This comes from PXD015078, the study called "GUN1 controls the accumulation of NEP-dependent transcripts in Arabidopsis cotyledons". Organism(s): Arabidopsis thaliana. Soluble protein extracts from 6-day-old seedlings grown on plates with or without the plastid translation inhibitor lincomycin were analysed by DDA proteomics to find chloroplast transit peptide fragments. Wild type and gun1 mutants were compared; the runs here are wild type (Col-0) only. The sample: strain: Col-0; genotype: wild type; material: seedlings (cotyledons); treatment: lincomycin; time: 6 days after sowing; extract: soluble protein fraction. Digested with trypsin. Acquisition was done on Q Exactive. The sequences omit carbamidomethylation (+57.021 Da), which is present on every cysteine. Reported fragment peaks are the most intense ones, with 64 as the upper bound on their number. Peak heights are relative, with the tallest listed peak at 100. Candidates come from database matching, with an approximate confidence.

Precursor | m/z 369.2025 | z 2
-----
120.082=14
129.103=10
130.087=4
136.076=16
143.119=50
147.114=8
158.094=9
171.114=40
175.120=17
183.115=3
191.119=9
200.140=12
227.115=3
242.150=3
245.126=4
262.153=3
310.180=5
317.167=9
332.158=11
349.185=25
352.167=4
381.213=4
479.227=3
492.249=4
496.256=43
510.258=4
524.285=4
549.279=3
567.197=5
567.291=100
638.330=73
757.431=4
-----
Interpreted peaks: {"y1 +R": 175.120, "y2 +S": 262.153, "y3 +S": 349.185, "y4 +F": 496.256, "y5 +A": 567.291, "y6 +A": 638.330, "b2 +VA": 171.114, "b3 +A": 242.150, "y1-NH3": 158.094, "y2-NH3": 245.126, "y3-NH3": 332.158, "y4-NH3": 479.227, "y5-H2O": 549.279, "a2": 143.119, "immonium F": 120.082}
Proposed peptide: VAAFSSR 99%
PTMs: none
Monoisotopic mass: 736.3868 Da
Precursor error: +5.0 ppm
Intensity explained: 79%
Bond coverage: 6 of 6
Order not shown by the fragments: none